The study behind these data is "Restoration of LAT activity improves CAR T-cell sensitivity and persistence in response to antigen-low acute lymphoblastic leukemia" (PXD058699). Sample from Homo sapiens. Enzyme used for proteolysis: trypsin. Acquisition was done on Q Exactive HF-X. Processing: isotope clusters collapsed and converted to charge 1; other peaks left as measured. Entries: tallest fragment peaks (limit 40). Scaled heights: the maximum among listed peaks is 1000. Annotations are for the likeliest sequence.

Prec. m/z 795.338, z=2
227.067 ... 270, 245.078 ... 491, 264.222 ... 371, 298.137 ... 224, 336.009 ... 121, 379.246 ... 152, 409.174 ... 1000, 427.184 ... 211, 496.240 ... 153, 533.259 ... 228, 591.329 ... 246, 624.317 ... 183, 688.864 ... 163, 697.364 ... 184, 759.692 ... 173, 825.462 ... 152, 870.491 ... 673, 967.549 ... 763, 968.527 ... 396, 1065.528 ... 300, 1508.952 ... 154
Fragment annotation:
- y2 +LK[Label:2H(4)], 264.222
- y3 +D, 379.246
- y5 +PD, 591.329
- y9, 1065.528
- y9^2, 533.259
- b2 +ED, 245.078
- y8-H3PO4, 870.491
- y9-H3PO4, 967.549
- y11-H3PO4^2, 624.317
- b2-H2O, 227.067
- b4-H3PO4, 427.184
Plausible peptides:
- EDVT[Phospho]PPLS[Phospho]PDDLK[Label:2H(4)] 0.99
Chemical formula: C62H98[2H]4N14O30P2
Calculated mass: 1588.6613 Da
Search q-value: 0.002
Taxon: Homo sapiens